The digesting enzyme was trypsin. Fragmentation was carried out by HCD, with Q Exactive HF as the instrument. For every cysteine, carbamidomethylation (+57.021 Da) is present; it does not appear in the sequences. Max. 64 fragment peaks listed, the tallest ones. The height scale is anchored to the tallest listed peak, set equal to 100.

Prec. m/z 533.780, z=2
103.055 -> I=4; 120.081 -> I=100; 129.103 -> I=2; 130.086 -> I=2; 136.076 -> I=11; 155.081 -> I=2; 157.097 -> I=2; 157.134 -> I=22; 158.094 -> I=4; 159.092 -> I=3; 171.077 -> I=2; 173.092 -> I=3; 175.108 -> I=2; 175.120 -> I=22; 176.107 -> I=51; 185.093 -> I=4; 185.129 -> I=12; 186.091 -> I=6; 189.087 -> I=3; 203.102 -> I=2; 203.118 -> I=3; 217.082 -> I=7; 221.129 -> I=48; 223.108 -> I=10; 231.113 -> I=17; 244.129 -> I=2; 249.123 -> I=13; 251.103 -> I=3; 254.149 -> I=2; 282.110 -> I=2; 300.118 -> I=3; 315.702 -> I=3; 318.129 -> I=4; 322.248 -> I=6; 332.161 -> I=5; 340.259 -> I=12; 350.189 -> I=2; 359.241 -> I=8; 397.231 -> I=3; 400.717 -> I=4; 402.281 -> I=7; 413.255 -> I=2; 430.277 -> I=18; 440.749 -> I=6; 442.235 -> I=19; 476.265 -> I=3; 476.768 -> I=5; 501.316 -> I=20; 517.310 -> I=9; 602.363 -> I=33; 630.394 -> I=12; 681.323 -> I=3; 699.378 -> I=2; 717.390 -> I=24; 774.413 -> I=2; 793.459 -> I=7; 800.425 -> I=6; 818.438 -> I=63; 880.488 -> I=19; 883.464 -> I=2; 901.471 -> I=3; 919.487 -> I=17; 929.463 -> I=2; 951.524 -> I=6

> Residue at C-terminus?
Arginine (R)

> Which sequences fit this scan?
  FTTDTAAALR (confident, 99%)

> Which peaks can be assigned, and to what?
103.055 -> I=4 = none; 120.081 -> I=100 = Imm-F; 129.103 -> I=2 = none; 130.086 -> I=2 = none; 136.076 -> I=11 = none; 155.081 -> I=2 = internal TA-H2O; 157.097 -> I=2 = none; 157.134 -> I=22 = internal AL-CO; 158.094 -> I=4 = y1-NH3; 159.092 -> I=3 = none; 171.077 -> I=2 = none; 173.092 -> I=3 = internal TA; 175.108 -> I=2 = internal TT-CO; 175.120 -> I=22 = y1; 176.107 -> I=51 = none; 185.093 -> I=4 = internal TT-H2O; 185.129 -> I=12 = internal AL; 186.091 -> I=6 = none; 189.087 -> I=3 = internal TD-CO; 203.102 -> I=2 = internal TT; 203.118 -> I=3 = none; 217.082 -> I=7 = internal TD; 221.129 -> I=48 = a2; 223.108 -> I=10 = none; 231.113 -> I=17 = b2-H2O; 244.129 -> I=2 = internal TAA; 249.123 -> I=13 = b2; 251.103 -> I=3 = none; 254.149 -> I=2 = none; 282.110 -> I=2 = none; 300.118 -> I=3 = internal TTD-H2O; 315.702 -> I=3 = none; 318.129 -> I=4 = internal TTD; 322.248 -> I=6 = none; 332.161 -> I=5 = b3-H2O; 340.259 -> I=12 = none; 350.189 -> I=2 = y7-H2O(2+); 359.241 -> I=8 = y3; 397.231 -> I=3 = none; 400.717 -> I=4 = y8-H2O(2+); 402.281 -> I=7 = none; 413.255 -> I=2 = y4-NH3; 430.277 -> I=18 = y4; 440.749 -> I=6 = none; 442.235 -> I=19 = none; 476.265 -> I=3 = none; 476.768 -> I=5 = none; 501.316 -> I=20 = y5; 517.310 -> I=9 = none; 602.363 -> I=33 = y6; 630.394 -> I=12 = none; 681.323 -> I=3 = none; 699.378 -> I=2 = y7-H2O; 717.390 -> I=24 = y7; 774.413 -> I=2 = none; 793.459 -> I=7 = none; 800.425 -> I=6 = y8-H2O; 818.438 -> I=63 = y8; 880.488 -> I=19 = none; 883.464 -> I=2 = none; 901.471 -> I=3 = y9-H2O; 919.487 -> I=17 = y9; 929.463 -> I=2 = none; 951.524 -> I=6 = none

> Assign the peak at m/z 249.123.
At m/z 249.123 the ion is b2, which denotes the first 2 residues (FT), charge 1+.

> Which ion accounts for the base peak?
m/z 120.081 represents Imm-F, namely the immonium ion of phenylalanine.

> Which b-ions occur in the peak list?
b2.